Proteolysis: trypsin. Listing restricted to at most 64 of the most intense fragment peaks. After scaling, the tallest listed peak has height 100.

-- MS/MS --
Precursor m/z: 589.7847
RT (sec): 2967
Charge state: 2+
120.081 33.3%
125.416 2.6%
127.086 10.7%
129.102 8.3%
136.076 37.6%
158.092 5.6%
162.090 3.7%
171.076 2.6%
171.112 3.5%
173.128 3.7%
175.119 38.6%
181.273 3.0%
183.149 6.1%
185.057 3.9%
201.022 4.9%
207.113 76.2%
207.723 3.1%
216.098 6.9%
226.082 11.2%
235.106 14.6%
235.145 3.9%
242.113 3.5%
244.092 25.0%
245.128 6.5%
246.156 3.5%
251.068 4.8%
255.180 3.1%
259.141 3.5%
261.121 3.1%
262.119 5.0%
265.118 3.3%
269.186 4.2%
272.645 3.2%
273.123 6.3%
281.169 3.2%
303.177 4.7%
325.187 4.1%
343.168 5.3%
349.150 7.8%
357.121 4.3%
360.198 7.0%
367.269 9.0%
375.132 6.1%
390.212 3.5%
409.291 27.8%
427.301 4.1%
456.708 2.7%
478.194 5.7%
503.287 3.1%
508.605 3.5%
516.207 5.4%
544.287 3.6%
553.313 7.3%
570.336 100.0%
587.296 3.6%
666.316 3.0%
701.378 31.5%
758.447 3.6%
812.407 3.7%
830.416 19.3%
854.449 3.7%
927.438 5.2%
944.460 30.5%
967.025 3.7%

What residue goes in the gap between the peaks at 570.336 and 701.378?
The spacing comes out at 131.042. That corresponds to methionine (M), residue mass 131.040.

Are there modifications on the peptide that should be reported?
None.

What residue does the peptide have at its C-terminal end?
R (arginine).

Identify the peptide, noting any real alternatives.
SFNEMPINAR (99%)

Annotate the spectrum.
mz,ion
175.12,y1
246.16,y2
360.20,y3
570.34,y5
701.38,y6
830.42,y7
944.46,y8
235.11,b2
349.15,b3
478.19,b4
158.09,y1-NH3
343.17,y3-NH3
553.31,y5-NH3
812.41,y7-H2O
927.44,y8-NH3
207.11,a2
216.10,internal NE-CO
226.08,internal NE-H2O
244.09,internal NE
262.12,internal FN
325.19,internal PIN
357.12,internal NEM-H2O
375.13,internal NEM
120.08,imm F

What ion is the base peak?
At m/z 570.336 the ion is y5, which denotes the last 5 residues (PINAR), charge 1+.

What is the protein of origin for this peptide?
Coatomer subunit gamma (PTSG_11077, F2US27, Salpingoeca rosetta), residues 29 to 38.

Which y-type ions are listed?
y1, y2, y3, y5, y6, y7 and y8.

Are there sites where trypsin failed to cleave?
The peptide contains none.